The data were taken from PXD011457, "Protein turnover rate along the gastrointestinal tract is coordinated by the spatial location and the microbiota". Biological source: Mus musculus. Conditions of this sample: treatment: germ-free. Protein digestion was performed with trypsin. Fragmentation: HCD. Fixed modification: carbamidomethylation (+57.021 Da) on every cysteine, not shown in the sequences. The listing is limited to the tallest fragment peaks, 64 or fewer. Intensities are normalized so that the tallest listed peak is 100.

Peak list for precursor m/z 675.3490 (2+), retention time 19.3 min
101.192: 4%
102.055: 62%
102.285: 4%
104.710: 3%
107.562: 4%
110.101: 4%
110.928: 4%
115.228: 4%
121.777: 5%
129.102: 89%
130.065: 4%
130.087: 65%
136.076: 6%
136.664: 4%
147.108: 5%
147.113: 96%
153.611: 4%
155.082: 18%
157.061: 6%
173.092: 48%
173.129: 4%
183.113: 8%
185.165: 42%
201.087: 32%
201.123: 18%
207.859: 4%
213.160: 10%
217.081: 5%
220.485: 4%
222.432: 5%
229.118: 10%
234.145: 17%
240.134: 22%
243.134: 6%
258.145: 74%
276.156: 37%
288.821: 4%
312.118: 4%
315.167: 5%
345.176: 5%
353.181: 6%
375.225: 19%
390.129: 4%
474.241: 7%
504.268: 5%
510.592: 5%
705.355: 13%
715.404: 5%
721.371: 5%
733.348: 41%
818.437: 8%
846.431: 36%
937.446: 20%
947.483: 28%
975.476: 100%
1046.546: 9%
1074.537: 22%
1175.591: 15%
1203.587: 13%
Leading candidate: TSDRSSVLEVEK
Certainty: strong
Mods: none
Mass error: +0.0 ppm
Share of listed intensity explained: 73%
Backbone bonds with an ion: 5 of 11
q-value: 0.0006
Taxon: Mus musculus
Order taken from the database: T1-V7
Peaks accounted for: immonium E at 102.055, y_1-H2O at 129.102, y_1-NH3 at 130.087, y_1 at 147.113, int VL-CO at 185.165, int EV-CO at 201.123, int VL at 213.160, int EV at 229.118, int LE at 243.134, y_2-H2O at 258.145, y_2 at 276.156, y_3 at 375.225, y_4 at 504.268, a_7 at 705.355, b_7 at 733.348, a_8 at 818.437, b_8 at 846.431, a_9 at 947.483, b_9 at 975.476, a_10 at 1046.546, b_10 at 1074.537, a_11 at 1175.591, b_11 at 1203.587